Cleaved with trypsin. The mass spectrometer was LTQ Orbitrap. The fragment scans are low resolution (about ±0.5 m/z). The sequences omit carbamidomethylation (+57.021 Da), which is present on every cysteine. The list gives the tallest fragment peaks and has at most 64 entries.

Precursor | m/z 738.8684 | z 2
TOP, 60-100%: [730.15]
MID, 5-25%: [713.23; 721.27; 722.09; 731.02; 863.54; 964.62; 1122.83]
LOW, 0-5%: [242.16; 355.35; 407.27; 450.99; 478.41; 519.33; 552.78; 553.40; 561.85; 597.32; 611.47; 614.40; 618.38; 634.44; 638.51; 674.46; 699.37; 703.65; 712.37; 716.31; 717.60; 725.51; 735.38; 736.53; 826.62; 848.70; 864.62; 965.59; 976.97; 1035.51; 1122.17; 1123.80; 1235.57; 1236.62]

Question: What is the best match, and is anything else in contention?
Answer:
1. QLISATQTDGSGNGK	0.99

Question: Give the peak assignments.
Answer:
| m/z | ion |
|---|---|
| 730.15 | parent-H2O++ |
| 964.62 | y10+ |
| 863.54 | y9+ |
| 1235.57 | y13+ |
| 1035.51 | y11+ |
| 561.85 | y12++ |
| 735.38 | y8+ |
| 634.44 | y7+ |
| 1236.62 | y13+ isotope |
| 519.33 | y6+ |
| 725.51 | b7-NH3+ |
| 614.40 | b6+ |
| 965.59 | y10+ isotope |
| 736.53 | y8+ isotope |
| 864.62 | y9+ isotope |